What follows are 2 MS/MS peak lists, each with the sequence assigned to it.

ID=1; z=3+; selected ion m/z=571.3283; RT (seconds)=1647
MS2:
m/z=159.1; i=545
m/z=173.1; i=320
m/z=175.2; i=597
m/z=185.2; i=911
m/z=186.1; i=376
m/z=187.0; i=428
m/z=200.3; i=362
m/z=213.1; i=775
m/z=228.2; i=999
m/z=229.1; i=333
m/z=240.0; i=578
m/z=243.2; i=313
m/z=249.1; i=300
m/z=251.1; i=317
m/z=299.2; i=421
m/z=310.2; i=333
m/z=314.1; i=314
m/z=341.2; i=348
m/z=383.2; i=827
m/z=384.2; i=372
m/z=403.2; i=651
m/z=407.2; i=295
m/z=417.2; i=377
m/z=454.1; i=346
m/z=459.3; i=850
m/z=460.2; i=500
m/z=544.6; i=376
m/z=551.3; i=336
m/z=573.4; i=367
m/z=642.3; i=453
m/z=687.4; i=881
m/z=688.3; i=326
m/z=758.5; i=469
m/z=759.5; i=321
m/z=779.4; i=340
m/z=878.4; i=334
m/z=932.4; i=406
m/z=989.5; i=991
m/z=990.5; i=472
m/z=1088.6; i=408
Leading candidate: LVLNIAVGESGDRLQK
Certainty: 90%
PTMs: none; Chemical formula: C74H130N22O24; Bonds covered: 4 of 15; Protein: Uncharacterized protein (CHLRE_01g027000v5, A8HQ81); Species: Chlamydomonas reinhardtii; Order taken from the database: L1-V2, L3-A6, E9-K16
Annotated peaks: {"989.5": "y9", "185.2": "a2", "213.1": "b2", "990.5": "y9 iso1", "1088.6": "y10", "932.4": "y8"}

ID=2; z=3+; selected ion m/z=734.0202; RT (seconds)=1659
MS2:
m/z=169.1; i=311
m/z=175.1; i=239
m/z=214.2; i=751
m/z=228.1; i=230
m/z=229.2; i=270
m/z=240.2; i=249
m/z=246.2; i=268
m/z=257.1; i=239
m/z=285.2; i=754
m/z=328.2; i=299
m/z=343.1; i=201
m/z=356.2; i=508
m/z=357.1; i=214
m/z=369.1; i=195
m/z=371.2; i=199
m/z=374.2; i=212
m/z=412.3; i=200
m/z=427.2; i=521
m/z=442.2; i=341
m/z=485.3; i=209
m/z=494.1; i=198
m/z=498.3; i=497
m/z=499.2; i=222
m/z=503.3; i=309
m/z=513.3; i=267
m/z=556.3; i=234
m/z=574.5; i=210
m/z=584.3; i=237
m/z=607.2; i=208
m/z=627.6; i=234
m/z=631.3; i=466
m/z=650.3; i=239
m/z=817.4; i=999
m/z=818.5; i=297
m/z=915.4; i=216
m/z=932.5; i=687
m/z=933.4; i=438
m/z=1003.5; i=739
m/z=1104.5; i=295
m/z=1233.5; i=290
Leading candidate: AAAAAAAAEVAVETADGEQEQAR
Certainty: 99%
PTMs: none; Chemical formula: C89H146N28O37; Bonds covered: 15 of 22; Protein: ubiquitinyl hydrolase 1 (CHLRE_14g629300v5, A0A2K3CYM2); Species: Chlamydomonas reinhardtii; Order taken from the database: A8-V12, G17-E18
Annotated peaks: {"817.4": "y7", "285.2": "b4", "214.2": "b3", "1003.5": "y9", "932.5": "y8", "427.2": "b6", "356.2": "b5", "498.3": "b7", "631.3": "y5", "933.4": "y8 iso1", "503.3": "y4", "328.2": "a5", "818.5": "y7 iso1", "1104.5": "y10", "1233.5": "y11", "229.2": "y2-17", "246.2": "y2", "257.1": "a4", "175.1": "y1", "228.1": "y2-18", "499.2": "b7 iso1", "915.4": "y8-17", "374.2": "y3", "485.3": "y4-18"}

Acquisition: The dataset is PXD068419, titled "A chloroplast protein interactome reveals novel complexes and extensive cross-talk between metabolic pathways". Sample from Chlamydomonas reinhardtii. Experimental condition: material: cells; genotype: expressing Venus-3xFLAG-tagged chloroplast protein; treatment: anti-FLAG affinity purification; medium: TP medium, air bubbling, 150 umol photons m-2 s-1 light; extract: FLAG pull-down eluate, in-gel tryptic digest. Proteins were subjected to digestion with trypsin. Acquired on Orbitrap Fusion Lumos. MS2 resolution: low (0.5 m/z tolerance).